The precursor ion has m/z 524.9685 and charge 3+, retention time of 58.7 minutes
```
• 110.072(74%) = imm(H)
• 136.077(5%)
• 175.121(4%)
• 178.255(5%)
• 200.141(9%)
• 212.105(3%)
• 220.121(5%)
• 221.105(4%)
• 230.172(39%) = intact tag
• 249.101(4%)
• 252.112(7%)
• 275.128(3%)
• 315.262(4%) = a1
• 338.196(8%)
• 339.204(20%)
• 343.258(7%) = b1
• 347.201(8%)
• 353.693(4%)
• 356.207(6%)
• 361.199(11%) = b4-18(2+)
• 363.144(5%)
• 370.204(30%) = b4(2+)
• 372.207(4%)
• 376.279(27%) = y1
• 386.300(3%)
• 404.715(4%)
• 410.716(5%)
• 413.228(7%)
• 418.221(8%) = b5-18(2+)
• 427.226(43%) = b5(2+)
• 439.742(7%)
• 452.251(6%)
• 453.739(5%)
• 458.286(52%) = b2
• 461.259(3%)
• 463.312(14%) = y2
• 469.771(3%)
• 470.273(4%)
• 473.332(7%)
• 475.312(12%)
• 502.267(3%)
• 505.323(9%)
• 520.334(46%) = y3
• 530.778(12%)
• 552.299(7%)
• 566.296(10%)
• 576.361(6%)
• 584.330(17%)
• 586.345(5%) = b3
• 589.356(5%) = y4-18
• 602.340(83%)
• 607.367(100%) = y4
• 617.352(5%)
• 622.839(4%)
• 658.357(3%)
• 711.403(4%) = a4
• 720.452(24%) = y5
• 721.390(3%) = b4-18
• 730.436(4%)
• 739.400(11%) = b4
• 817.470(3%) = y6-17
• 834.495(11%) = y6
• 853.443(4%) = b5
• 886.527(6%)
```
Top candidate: [TMT6plex]-LDQH[Oxidation]NISGSK[TMT6plex]
Confidence: 0.50
Lower-ranked matches: none found
Observed mass: 1571.884 Da

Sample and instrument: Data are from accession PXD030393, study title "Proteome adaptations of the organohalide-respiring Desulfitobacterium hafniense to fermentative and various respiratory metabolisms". Sample source (organism): Desulfitobacterium hafniense DCB-2. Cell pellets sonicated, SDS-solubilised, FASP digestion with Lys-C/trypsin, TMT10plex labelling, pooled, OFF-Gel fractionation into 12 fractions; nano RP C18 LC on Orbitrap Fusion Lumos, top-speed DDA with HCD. Sample conditions: strain: DCB-2; material: cells; extract: OFF-Gel peptide fraction; fraction: 09. The peptides come from proteins digested with trypsin. Fragmentation was carried out by HCD, with Orbitrap Fusion Lumos as the instrument.